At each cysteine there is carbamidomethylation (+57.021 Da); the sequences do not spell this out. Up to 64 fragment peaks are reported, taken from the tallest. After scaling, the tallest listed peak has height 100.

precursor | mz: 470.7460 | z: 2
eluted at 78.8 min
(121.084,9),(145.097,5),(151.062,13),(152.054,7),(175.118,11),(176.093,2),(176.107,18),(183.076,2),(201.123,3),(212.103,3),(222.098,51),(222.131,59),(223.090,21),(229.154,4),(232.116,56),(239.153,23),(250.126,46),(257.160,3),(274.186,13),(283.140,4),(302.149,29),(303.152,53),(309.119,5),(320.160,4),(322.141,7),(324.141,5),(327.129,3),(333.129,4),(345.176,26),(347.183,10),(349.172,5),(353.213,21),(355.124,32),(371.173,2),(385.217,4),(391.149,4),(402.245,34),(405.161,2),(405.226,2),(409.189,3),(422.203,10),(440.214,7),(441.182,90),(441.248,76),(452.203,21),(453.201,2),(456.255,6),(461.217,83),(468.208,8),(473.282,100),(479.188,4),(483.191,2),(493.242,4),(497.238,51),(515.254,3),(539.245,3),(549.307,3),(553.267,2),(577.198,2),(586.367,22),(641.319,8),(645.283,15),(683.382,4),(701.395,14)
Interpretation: (pyro)-QGADLAQVR
Confidence: near certain
Elemental formula: C39H65N13O14 | Calculated mass: 939.4774 Da | Mass error: +0.1 ppm | Explained intensity: 23% | Backbone bonds with an ion: 6 of 8 | Residues whose order the peaks leave open: Q1-A3
Identified fragments: 473.282 [y(4)], 402.245 [y(3)], 355.124 [b(4)], 586.367 [y(5)], 701.395 [y(6)], 274.186 [y(2)], 175.118 [y(1)], 468.208 [b(5)], 440.214 [a(5)], 456.255 [y(4)-NH3], 683.382 [y(6)-H2O], 385.217 [y(3)-NH3], 539.245 [b(6)], 327.129 [a(4)], 212.103 [a(3)], 257.160 [y(2)-NH3]

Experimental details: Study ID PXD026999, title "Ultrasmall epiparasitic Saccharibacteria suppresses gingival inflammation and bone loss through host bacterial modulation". Sample source (organism): Schaalia odontolytica. Protease used: trypsin. Acquisition was done on Orbitrap Fusion.